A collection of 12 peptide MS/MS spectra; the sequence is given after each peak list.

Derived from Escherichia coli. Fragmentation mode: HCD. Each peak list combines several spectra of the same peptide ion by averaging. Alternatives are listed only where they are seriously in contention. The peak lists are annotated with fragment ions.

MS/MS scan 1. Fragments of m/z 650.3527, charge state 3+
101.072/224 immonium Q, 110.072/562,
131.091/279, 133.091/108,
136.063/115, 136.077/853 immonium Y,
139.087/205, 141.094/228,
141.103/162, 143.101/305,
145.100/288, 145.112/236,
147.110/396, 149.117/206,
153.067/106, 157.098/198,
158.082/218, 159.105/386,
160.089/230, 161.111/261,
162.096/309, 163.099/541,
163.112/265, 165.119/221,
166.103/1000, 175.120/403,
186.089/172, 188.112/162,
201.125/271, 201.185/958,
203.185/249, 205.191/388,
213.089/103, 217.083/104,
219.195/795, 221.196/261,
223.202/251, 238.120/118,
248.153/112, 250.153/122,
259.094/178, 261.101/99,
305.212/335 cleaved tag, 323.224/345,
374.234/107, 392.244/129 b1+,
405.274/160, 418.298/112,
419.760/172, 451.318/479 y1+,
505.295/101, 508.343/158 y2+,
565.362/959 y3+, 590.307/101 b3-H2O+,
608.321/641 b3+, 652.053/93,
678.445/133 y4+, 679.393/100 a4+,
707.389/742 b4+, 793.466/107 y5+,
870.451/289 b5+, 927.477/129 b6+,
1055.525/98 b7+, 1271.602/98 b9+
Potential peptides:
  (+304.21)-SSEVYGQTN(+0.98)IGGK(+304.21)	firm

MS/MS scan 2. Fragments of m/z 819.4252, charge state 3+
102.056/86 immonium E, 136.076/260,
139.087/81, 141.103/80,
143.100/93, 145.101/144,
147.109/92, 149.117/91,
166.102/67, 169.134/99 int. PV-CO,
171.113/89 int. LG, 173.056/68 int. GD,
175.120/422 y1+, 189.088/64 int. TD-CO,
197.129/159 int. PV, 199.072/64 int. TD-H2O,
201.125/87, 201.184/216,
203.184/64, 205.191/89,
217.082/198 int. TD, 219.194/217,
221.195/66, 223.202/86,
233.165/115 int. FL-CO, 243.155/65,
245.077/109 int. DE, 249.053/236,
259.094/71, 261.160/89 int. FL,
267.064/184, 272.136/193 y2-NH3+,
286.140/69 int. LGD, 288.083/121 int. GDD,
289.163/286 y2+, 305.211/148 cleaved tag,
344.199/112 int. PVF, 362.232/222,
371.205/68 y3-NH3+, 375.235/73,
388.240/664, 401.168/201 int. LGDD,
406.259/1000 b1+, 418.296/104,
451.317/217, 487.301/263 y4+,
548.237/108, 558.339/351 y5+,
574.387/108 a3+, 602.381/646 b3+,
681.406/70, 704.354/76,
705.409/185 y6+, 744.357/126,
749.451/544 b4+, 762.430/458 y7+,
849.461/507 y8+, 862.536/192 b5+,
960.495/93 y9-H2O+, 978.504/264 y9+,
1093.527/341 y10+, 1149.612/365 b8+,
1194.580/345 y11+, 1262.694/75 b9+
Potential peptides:
  (+304.21)-TPVFLGDDLTDESGFAVVNR	firm

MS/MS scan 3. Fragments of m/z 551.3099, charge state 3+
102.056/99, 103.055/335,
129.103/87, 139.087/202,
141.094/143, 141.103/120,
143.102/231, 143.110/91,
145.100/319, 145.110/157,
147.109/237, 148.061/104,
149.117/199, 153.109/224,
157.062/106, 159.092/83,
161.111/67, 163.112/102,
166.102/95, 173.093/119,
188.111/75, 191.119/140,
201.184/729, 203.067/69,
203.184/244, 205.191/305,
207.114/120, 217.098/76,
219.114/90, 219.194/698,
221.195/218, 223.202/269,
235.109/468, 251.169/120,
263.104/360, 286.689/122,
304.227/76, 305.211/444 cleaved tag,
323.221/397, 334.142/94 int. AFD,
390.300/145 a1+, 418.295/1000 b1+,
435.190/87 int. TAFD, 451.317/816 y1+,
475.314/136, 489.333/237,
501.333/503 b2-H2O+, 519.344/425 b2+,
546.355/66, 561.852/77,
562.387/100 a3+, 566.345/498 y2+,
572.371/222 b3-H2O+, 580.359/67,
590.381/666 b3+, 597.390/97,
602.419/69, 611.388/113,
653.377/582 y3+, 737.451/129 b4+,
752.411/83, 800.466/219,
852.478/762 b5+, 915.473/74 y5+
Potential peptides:
  (+304.21)-LTAFDFSDK(+304.21)	firm

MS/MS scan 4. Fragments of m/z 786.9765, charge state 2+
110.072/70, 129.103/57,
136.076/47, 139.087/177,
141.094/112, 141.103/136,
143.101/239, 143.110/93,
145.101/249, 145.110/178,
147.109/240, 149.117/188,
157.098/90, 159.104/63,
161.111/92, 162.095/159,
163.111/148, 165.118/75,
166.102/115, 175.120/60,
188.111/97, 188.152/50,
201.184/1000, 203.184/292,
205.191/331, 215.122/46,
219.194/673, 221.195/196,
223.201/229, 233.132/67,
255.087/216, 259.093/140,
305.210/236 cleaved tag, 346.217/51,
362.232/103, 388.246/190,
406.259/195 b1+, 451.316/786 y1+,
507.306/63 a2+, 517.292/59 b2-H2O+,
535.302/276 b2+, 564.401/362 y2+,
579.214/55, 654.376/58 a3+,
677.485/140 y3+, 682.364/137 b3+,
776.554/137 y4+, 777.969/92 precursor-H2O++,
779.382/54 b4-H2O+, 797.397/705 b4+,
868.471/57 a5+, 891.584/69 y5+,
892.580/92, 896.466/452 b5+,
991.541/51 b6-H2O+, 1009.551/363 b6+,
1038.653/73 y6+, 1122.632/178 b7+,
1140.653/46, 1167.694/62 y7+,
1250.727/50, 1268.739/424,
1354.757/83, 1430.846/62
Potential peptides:
  (+304.21)-TEFDVILK(+304.21)	firm

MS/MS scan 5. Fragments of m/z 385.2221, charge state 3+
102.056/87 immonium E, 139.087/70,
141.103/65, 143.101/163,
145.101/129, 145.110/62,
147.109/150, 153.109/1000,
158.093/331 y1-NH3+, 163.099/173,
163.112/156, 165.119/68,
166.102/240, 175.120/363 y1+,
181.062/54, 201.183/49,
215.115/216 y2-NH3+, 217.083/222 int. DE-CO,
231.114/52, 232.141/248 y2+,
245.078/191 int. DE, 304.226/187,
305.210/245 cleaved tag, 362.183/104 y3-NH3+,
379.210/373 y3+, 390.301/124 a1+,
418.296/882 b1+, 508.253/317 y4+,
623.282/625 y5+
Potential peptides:
  (+304.21)-LIDEFGR	firm

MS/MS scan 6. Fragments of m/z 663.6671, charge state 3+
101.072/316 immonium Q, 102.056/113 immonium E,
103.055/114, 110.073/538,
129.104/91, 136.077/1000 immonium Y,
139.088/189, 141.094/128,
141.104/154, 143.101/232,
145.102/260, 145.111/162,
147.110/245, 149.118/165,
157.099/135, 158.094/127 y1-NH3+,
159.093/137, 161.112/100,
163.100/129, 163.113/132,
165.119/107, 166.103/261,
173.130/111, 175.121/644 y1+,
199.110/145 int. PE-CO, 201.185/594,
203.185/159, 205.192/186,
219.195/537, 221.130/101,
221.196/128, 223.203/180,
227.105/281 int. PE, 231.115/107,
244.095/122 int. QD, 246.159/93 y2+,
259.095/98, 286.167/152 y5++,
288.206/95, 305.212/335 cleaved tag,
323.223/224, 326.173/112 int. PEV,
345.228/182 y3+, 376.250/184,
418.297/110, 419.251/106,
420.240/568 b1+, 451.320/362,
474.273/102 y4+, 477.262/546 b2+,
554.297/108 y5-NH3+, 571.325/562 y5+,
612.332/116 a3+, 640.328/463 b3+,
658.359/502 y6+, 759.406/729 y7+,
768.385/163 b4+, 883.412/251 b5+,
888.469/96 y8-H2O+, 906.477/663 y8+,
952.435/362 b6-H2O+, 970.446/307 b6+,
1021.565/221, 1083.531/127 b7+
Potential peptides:
  (+304.21)-N(+0.98)GYQDSLFTSPEVAR	firm

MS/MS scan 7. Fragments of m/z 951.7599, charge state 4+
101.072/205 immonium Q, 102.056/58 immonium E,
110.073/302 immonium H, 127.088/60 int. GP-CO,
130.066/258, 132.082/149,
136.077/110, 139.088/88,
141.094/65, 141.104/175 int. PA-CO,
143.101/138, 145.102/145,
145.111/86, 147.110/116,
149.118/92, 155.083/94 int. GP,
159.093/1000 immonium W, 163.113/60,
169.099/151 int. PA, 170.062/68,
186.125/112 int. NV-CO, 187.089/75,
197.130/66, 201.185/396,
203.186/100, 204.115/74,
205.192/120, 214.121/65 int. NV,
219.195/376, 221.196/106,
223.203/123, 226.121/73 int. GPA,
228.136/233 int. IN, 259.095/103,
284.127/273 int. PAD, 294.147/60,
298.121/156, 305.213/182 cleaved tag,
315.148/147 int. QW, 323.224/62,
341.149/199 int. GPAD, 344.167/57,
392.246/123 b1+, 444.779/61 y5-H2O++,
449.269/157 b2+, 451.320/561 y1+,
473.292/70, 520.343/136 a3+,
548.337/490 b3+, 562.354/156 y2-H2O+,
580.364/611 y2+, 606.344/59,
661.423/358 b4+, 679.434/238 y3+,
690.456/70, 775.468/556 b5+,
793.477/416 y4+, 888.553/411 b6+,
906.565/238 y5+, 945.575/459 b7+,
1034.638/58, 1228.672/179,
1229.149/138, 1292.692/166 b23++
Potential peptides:
  (+304.21)-SGVINLGPADSTFLANVAHSAEQWQLNVEK(+304.21)	firm

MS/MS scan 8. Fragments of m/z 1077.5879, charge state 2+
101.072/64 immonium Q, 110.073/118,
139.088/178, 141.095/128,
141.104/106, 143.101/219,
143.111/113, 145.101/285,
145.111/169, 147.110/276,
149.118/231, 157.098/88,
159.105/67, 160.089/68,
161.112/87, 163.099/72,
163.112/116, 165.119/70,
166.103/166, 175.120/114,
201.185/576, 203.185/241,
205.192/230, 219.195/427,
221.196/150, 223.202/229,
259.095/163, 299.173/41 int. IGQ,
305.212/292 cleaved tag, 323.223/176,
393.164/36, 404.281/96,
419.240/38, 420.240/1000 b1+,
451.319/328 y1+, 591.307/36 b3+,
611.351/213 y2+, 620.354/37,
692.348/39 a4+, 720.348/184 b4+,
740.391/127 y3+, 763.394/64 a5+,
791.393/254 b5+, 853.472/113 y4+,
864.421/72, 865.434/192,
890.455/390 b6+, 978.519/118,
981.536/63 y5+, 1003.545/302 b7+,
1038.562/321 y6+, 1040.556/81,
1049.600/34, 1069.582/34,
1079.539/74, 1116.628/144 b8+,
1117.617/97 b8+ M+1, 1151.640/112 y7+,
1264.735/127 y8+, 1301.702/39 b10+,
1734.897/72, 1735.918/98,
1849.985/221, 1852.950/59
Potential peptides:
  (+304.21)-N(+0.98)GNEAVLIGQLEC(+57.02)K(+304.21)	firm

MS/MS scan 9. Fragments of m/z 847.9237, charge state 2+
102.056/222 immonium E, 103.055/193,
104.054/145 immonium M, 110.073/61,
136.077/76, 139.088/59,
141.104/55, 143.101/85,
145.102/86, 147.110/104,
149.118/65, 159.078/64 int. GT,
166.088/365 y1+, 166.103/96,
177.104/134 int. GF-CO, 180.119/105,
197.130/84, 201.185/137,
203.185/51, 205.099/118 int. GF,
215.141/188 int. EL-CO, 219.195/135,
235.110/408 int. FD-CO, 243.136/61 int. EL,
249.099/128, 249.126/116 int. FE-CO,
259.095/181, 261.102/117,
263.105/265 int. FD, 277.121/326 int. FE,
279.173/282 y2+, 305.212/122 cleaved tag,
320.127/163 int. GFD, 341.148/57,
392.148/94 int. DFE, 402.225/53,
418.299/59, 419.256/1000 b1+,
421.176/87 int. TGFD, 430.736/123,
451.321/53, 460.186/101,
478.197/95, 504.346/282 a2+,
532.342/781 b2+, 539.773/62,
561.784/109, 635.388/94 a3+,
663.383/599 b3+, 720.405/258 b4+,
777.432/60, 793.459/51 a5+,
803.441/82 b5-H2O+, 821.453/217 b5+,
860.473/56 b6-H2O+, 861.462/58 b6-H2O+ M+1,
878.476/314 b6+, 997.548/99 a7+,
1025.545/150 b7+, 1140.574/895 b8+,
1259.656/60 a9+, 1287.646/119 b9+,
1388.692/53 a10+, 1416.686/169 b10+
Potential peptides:
  (+304.21)-NIMGTGFDFELF	firm

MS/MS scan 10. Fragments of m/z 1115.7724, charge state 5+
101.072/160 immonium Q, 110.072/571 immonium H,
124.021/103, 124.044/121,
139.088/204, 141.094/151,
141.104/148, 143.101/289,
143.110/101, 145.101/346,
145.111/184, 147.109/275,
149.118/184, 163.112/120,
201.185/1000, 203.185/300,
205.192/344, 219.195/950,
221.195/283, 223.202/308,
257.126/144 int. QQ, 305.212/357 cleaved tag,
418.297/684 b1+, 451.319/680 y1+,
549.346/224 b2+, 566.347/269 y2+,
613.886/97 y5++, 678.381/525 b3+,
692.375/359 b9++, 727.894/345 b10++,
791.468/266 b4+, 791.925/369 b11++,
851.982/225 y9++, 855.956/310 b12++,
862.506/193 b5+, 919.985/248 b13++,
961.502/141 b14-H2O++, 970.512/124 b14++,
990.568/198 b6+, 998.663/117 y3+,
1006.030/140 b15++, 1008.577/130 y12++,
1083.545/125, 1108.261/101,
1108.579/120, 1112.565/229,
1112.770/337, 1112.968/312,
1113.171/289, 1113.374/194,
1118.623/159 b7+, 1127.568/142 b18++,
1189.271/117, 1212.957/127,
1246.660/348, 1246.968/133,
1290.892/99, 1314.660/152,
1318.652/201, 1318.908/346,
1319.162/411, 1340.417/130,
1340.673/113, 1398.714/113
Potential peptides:
  (+304.21)-LMEIAQQQHAQQQTAGADASANNAK(+304.21)DDDVVDAEFEEVK(+304.21)DK(+304.21)	firm

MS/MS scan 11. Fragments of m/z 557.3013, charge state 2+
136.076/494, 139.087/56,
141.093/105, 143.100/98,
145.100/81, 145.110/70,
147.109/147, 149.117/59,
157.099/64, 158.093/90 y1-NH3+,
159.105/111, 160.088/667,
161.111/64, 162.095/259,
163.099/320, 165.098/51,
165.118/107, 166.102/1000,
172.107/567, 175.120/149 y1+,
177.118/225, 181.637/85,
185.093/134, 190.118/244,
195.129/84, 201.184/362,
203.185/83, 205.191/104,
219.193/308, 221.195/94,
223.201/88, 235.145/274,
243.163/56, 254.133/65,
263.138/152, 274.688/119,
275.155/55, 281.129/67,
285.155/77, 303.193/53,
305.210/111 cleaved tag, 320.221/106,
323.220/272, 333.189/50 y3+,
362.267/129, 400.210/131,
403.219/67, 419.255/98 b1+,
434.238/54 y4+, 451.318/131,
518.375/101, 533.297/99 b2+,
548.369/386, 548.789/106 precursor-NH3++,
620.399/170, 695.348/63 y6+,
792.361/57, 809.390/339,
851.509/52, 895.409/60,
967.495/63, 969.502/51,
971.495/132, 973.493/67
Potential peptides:
  (+304.21)-NNFTTGR	good

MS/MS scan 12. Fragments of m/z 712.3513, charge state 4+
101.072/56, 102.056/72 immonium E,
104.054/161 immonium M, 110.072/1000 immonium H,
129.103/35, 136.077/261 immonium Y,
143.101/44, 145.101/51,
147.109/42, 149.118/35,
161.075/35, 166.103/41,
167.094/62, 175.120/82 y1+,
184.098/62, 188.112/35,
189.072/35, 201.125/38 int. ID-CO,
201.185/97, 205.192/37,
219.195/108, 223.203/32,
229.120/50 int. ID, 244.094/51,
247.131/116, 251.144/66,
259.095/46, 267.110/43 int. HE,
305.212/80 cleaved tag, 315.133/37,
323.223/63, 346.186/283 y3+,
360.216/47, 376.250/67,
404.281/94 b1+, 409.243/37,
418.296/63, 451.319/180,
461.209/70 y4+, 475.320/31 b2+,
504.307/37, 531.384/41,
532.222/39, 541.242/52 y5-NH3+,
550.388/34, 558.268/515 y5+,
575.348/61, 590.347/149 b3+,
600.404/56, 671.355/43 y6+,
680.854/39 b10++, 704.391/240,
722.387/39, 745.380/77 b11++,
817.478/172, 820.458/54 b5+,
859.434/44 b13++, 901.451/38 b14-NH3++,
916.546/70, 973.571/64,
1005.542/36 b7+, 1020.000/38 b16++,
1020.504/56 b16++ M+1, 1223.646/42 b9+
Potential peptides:
  (+304.21)-VADMVANFAHEIDTYGHIPN(+0.98)GNR	firm